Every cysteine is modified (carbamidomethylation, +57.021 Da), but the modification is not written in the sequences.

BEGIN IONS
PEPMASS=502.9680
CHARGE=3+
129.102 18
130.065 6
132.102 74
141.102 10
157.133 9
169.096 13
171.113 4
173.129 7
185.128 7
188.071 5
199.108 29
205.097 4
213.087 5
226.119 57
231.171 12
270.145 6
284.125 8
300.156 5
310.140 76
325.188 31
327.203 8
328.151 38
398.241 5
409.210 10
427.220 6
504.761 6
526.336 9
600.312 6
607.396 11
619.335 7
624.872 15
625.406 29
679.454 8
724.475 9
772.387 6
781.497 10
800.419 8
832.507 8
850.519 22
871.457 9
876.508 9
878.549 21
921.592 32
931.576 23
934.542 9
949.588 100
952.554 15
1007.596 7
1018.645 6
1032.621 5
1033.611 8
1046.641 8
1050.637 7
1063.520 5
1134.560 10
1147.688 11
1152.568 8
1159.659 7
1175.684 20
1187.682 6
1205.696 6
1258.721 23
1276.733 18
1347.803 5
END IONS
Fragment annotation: 132.102 y(1) | 141.102 a(2) | 169.096 b(2) | 231.171 y(2) | 270.145 b(3) | 310.140 internal PET-H2O | 325.188 internal VPQ | 327.203 internal PTK | 328.151 internal PET | 398.241 b(4) | 427.220 internal VPET | 526.336 b(5) | 607.396 b(6)-H2O | 625.406 b(6) | 832.507 b(8)-H2O | 850.519 b(8) | 921.592 a(9) | 931.576 b(9)-H2O | 949.588 b(9) | 1018.645 a(10) | 1046.641 b(10) | 1147.688 a(11) | 1175.684 b(11) | 1258.721 b(12)-H2O | 1276.733 b(12)
ID: APTKKVPQVPETVL
How sure: firm, 99%
Theoretical neutral mass: 1505.8817 Da; Intensity explained: 61%; Bond coverage: 11 of 13; Source protein: Large ribosomal subunit protein uL30 (rpl-7, O01802); Species: Caenorhabditis elegans; Measured neutral mass: 1505.882 Da

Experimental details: The sample comes from Caenorhabditis elegans. Experimental condition: strain: syp-4::ha(ie29); gfp::cosa-1(meIs8); genotype: HA-tagged SYP-4, GFP-tagged COSA-1; material: meiotic nuclei from germline; time: young adult (48 hours after L1); medium: peptone-enriched nematode growth medium with E. coli OP50; treatment: bait: anti-HA antibody (SYP-4::HA); extract: anti-HA immunoprecipitation, in-gel digestion. Proteins were proteolysed with chymotrypsin.